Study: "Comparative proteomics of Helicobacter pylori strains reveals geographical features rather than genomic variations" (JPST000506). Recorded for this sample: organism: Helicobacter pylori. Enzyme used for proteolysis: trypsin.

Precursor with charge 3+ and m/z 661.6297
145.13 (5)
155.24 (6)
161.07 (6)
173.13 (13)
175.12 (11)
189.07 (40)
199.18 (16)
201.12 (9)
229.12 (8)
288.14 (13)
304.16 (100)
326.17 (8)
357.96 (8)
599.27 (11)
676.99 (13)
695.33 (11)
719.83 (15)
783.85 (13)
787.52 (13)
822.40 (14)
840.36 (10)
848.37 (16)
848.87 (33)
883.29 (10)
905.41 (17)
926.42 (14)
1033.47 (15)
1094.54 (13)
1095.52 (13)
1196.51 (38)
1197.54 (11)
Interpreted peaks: 161.07 is a2 | 175.12 is y1 | 189.07 is b2 | 201.12 is int(VE-CO) | 229.12 is int(VE) | 288.14 is b3 | 304.16 is y2 | 783.85 is y13++ | 840.36 is b15++ | 848.37 is y14++ | 905.41 is y7 | 926.42 is y16++ | 1033.47 is y8 | 1196.51 is y9
Best hit: MGVEEGAIYQNKEDDER - moderate, 65% or MGVEEGALYQNKEDDER - very weak, 35%
Neutral mass: 1981.867 Da